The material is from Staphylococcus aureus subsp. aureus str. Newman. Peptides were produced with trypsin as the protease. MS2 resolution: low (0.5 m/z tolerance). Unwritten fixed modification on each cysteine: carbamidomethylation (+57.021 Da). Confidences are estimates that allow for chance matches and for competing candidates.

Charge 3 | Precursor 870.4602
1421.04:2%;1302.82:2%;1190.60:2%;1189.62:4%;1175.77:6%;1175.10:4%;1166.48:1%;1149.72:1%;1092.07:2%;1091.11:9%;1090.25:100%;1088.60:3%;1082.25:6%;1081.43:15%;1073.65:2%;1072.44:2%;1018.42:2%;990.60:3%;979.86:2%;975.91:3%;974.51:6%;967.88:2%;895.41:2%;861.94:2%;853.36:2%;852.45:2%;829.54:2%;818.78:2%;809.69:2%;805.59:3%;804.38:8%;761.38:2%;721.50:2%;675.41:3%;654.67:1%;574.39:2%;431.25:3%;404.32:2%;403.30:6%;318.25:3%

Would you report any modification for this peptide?
Yes, as follows: a heavy SILAC label on K9 and a heavy SILAC label on K24.

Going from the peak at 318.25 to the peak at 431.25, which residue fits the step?
Difference 113.00, in line with leucine or isoleucine (L/I) (residue mass 113.08).

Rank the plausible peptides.
* LFGIPMGIK[Label:13C(6)15N(2)]DNIITNGLETTCASK[Label:13C(6)15N(2)] (firm)

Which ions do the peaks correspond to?
- y20^2+, 1090.25
- y20-H2O^2+ or y20-NH3^2+, 1081.43
- y7, 804.38
- y9, 974.51
- y11, 1189.62
- y22^2+, 1175.10
- y6, 675.41
- y10, 1088.60
- b4, 431.25
- y18^2+, 975.91
- b3, 318.25
- y5, 574.39
- b15-H2O^2+, 809.69
- y11 13C, 1190.60
- b8, 829.54

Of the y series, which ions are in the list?
y5, y6, y7, y9, y10, y11, y18, y20 and y22.

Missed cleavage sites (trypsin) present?
No site was missed.

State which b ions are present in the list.
b3, b4 and b8.